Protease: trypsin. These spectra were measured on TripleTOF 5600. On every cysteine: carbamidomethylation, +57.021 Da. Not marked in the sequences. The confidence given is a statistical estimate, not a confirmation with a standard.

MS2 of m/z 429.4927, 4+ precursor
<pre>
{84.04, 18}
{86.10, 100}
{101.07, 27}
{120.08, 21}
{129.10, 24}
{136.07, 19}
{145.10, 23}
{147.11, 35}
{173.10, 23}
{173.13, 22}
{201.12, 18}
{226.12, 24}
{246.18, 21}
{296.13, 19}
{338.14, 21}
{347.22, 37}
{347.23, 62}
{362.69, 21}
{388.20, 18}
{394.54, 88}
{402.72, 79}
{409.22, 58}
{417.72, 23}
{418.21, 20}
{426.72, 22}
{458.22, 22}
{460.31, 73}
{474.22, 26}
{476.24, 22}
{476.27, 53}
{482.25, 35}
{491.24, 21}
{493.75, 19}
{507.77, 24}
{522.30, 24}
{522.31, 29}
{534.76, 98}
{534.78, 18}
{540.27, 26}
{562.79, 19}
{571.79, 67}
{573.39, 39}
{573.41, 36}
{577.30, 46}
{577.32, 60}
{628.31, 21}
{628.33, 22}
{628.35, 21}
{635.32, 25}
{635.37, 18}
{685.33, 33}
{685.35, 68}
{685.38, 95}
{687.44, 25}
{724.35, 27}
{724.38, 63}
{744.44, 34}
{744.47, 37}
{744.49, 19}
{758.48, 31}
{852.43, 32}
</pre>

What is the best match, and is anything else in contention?
1. DKTEKPDTVQLLTVK - 99%

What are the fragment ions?
y1 +K = 147.11; y2 +V = 246.18; y3 +T = 347.23; y4 +L = 460.31; y5 +L = 573.39; b4 = 474.22; b8^2 = 458.22; b9^2 +V = 507.77; b10^2 +Q = 571.79; b11^2 +L = 628.33; b2-H2O = 226.12; b10-H2O^2 = 562.79; E-H2O immonium = 84.04; L/I immonium = 86.10; Q immonium = 101.07

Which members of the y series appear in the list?
y1, y2, y3, y4 and y5.

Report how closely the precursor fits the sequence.
With a calculated m/z of 429.4951, the error comes to -5.6 ppm.

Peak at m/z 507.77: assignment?
Identity of m/z 507.77: b9^2 - the first 9 residues (DKTEKPDTV), charge 2+.

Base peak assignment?
mz=86.10; ion=L/I immonium; description=the immonium ion of leucine or isoleucine